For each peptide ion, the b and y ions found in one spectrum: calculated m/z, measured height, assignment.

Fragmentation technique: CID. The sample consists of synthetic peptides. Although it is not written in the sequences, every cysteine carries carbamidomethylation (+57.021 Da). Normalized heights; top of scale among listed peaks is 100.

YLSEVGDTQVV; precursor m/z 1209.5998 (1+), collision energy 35
592.298 5 b5
618.309 5 y6
649.319 3 b6
717.378 14 y7
764.346 15 b7
846.420 3 y8
865.394 15 b8
933.452 11 y9
993.452 41 b9
1046.536 2 y10
1092.521 100 b10

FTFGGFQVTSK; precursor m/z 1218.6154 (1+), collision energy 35
434.261 24 y4
453.213 1 b4
510.235 11 b5
562.320 37 y5
657.303 20 b6
709.388 25 y6
766.409 27 y7
785.362 40 b7
823.431 84 y8
884.430 52 b8
970.499 100 y9
985.478 26 b9
1071.547 15 y10
1072.510 21 b10

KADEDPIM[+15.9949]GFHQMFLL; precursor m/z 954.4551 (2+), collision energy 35
315.166 2 b3
444.209 2 b4
523.295 2 y4
559.236 28 b5
626.815 1 y10 2+
629.282 2 b11 2+
651.353 2 y5
693.311 9 b12 2+
732.854 1 y12 2+
758.832 20 b13 2+
769.373 8 b7
788.412 9 y6
832.366 53 b14 2+
854.889 1 y14 2+
888.908 100 b15 2+
890.408 9 y15 2+
916.408 6 b8
935.481 2 y7
992.502 5 y8
1120.498 8 b10
1139.538 6 y9
1257.557 8 b11
1349.674 33 y11
1385.615 3 b12
1464.701 3 y12
1516.656 1 b13
1593.744 3 y13

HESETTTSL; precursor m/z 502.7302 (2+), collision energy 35
219.134 61 y2
320.182 25 y3
393.667 6 b7 2+
421.229 11 y4
437.183 89 b8 2+
483.183 11 b4
522.277 6 y5
584.231 14 b5
685.279 31 b6
786.326 100 b7
873.358 69 b8

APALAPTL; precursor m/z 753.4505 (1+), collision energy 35
233.150 1 y2
240.134 4 b3
330.202 23 y3
353.218 18 b4
401.239 15 y4
424.255 100 b5
514.324 5 y5
521.308 4 b6
585.361 2 y6
622.356 14 b7
682.413 2 y7

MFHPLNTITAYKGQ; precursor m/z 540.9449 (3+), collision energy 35
279.116 1 b2
283.650 1 y5 2+
332.193 2 y3
334.174 24 y6 2+
390.716 5 y7 2+
416.175 5 b3
421.205 9 b7 2+
441.240 2 y8 2+
477.747 58 b8 2+
495.256 28 y4
498.261 6 y9 2+
513.228 19 b4
528.271 16 b9 2+
554.803 6 y10 2+
563.789 10 b10 2+
566.293 19 y5
603.330 1 y11 2+
626.312 2 b5
645.321 4 b11 2+
667.341 100 y6
671.859 3 y12 2+
709.368 3 b12 2+
737.879 18 b13 2+
740.355 4 b6
745.394 2 y13 2+
780.425 2 y7
841.403 15 b7
954.487 10 b8

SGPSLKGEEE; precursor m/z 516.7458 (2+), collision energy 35
148.060 1 y1
277.103 3 y2
329.146 2 b4
406.146 1 y3
442.230 7 b5
443.219 9 b9 2+
444.719 100 y8 2+
463.167 4 y4
473.230 6 y9 2+
570.325 4 b6
591.262 13 y5
704.346 6 y6
756.389 11 b8
791.378 4 y7
885.431 25 b9
888.431 3 y8

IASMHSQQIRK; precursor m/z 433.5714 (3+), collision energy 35
185.128 13 b2
380.227 3 y6 2+
416.298 2 y3
448.757 5 y7 2+
514.277 4 y8 2+
540.260 1 b5
544.357 1 y4
557.793 100 y9 2+
576.801 3 b10 2+
593.311 86 y10 2+

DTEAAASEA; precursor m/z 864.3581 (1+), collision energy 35
417.162 2 b4
448.204 4 y5
488.199 9 b5
519.241 3 y6
559.236 38 b6
646.268 37 b7
648.284 2 y7
775.310 100 b8

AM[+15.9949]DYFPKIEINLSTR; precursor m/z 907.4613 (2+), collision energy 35
497.170 6 b4
585.846 16 y10 2+
590.326 10 y5
644.238 10 b5
659.380 6 y11 2+
703.410 10 y6
741.291 35 b6
798.425 13 y13 2+
832.452 100 y7
871.943 10 y14 2+
945.536 13 y8
982.470 6 b8
1073.631 6 y9
1111.513 3 b9
1170.684 87 y10
1317.753 13 y11

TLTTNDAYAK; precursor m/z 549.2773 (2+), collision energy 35
215.139 34 b2
218.150 1 y2
316.187 4 b3
341.164 2 y6 2+
381.213 7 y3
442.211 13 y8 2+
452.250 3 y4
498.753 5 y9 2+
531.277 35 b5
567.277 6 y5
681.320 8 y6
717.341 2 b7
782.368 17 y7
880.405 2 b8
883.416 100 y8

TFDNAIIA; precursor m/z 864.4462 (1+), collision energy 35
478.193 4 b4
549.230 17 b5
616.330 3 y6
662.314 83 b6
775.398 100 b7